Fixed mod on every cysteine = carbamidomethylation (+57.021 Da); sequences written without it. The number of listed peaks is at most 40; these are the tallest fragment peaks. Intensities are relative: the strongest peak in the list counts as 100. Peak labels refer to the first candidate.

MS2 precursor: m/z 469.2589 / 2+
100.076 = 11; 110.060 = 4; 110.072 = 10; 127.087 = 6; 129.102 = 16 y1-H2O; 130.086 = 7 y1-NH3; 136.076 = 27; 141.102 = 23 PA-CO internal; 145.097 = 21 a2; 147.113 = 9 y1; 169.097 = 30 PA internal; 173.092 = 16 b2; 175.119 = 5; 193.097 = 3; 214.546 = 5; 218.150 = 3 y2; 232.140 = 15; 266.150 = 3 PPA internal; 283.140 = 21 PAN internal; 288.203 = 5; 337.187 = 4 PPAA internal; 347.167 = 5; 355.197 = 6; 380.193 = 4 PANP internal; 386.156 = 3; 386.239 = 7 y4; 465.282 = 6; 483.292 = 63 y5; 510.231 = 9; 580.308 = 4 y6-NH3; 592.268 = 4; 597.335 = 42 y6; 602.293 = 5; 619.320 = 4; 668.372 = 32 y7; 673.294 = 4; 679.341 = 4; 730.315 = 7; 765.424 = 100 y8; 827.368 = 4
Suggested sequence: ATPANPPAAK - firm
Elemental formula: C41H68N12O13; Error: +0.4 ppm; Intensity explained: 73%; Cleavages seen: 7 of 9; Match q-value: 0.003; Neutral mass: 936.503 Da

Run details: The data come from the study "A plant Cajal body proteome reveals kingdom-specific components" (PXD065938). The sample material stems from Nicotiana benthamiana. Sample details: material: leaf; extract: streptavidin-enriched biotinylated proteins; treatment: biotin labelling; method: Q Exactive HF, top7; pooled peak list. Proteolysis was carried out with trypsin. Peaks come from MaxQuant's processed lists, in which most multiply charged fragments are given as 1+.